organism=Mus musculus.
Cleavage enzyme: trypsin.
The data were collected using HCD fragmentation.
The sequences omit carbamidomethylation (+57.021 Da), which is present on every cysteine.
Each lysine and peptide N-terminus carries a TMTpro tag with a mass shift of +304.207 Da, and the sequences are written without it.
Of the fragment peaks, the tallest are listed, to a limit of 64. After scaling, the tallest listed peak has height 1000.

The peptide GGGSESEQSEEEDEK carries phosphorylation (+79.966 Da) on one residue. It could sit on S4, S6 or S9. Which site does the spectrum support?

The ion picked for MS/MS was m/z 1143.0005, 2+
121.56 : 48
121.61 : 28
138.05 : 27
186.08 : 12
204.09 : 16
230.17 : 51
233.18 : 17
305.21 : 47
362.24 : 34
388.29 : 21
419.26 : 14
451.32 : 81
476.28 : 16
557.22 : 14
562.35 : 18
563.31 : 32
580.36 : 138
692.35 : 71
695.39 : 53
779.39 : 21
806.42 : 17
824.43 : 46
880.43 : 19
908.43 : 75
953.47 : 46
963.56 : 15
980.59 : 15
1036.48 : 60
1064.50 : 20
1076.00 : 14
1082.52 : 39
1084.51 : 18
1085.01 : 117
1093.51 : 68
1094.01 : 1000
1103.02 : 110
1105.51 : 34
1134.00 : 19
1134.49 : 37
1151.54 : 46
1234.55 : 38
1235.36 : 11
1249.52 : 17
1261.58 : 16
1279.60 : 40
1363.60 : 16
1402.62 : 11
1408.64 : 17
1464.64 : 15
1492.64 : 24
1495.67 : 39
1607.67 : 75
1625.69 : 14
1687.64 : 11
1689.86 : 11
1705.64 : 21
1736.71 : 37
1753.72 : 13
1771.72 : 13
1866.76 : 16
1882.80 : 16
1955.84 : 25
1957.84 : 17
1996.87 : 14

S9, not S6, is consistent with b6 at 779.39, b7 at 908.43 and b8 at 1036.48. Judged by b5 at 692.35, b7 at 908.43 and b8 at 1036.48, the fit is to S9 and not to S4. The modification lies on S9, hence GGGSESEQS(ph)EEEDEK.

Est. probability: 99%
Explained peaks:
tag ion: 305.21
b1: 362.24
b2: 419.26
y1: 451.32
b3: 476.28
y2-H2O: 562.35
b4: 563.31
y2: 580.36
b5: 692.35
y3: 695.39
b6: 779.39
y4-H2O: 806.42
y4: 824.43
a7: 880.43
b7: 908.43
y5: 953.47
b8: 1036.48
y6-H2O: 1064.50
y6: 1082.52
prec-H3PO4²⁺: 1094.01
b9-H3PO4: 1105.51
prec-H2O²⁺: 1134.00
prec-NH3²⁺: 1134.49
y7-H3PO4: 1151.54
b10-H3PO4: 1234.55
y7: 1249.52
y8-H3PO4: 1279.60
b11-H3PO4: 1363.60
y9-H3PO4: 1408.64
b12-H3PO4: 1492.64
y10-H3PO4: 1495.67
b13-H3PO4: 1607.67
b13-H2O: 1687.64
b13: 1705.64
b14-H3PO4: 1736.71
y13: 1866.76